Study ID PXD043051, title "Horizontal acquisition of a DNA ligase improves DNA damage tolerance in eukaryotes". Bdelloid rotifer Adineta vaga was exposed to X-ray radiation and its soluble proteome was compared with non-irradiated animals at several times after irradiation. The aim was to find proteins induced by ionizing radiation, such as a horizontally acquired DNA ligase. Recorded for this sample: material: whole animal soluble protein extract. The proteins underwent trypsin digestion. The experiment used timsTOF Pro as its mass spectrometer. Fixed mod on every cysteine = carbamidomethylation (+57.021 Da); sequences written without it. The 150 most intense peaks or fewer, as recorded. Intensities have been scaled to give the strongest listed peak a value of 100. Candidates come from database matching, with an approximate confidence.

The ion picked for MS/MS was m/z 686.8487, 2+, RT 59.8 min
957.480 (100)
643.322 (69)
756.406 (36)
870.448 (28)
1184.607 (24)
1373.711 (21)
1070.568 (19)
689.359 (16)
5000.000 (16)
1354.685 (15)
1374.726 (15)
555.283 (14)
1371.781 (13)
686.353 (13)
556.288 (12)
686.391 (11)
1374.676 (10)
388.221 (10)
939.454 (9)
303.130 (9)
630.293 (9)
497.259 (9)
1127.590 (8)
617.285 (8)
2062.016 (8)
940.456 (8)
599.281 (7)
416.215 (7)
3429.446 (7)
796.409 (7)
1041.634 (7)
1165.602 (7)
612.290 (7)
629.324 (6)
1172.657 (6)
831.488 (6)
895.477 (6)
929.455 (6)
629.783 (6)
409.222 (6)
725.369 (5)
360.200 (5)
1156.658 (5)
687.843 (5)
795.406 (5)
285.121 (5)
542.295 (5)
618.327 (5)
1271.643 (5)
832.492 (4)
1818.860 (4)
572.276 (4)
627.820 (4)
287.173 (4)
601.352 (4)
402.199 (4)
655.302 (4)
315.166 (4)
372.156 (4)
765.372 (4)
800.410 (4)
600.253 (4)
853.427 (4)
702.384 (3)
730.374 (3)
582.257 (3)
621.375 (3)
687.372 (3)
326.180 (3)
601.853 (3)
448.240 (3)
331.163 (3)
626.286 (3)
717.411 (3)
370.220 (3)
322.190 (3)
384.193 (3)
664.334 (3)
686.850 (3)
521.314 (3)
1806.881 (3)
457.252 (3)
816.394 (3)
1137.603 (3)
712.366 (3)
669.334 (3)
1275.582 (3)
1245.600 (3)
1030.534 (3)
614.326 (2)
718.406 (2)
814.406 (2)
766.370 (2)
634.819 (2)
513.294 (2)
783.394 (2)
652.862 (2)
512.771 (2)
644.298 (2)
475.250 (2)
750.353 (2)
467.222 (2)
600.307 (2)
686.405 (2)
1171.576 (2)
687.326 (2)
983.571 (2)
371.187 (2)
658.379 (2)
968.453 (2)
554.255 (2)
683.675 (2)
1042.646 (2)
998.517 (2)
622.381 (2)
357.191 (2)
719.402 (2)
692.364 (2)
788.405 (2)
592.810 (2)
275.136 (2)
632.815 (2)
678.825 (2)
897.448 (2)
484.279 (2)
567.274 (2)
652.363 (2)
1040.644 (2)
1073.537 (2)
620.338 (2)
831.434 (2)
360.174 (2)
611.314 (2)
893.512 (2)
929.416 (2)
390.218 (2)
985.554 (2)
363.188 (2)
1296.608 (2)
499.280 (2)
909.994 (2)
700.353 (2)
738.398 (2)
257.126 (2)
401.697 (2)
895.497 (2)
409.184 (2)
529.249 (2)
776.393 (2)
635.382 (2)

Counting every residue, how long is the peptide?
It contains 13 residues.

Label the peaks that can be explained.
957.480 → y8
643.322 → y5
756.406 → y6
870.448 → y7
1184.607 → y11
1070.568 → y9
388.221 → a5
303.130 → b4
1127.590 → y10
617.285 → b7
599.281 → b7-H2O
416.215 → b5
409.222 → y3
285.121 → b4-H2O
1271.643 → y12
402.199 → SNIS internal
315.166 → ISN internal
853.427 → y7-NH3
702.384 → a8
730.374 → b8
322.190 → y2
686.850 → p^2
712.366 → b8-H2O
592.810 → y11^2
275.136 → a4
738.398 → y6-H2O

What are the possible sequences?
TSGGISNISFSFR
Match confidence: very high
Alternative assignments: none

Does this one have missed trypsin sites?
Zero missed sites.

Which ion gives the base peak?
The identity of the m/z 957.480 peak is y8: the last 8 residues (SNISFSFR), charge 1+.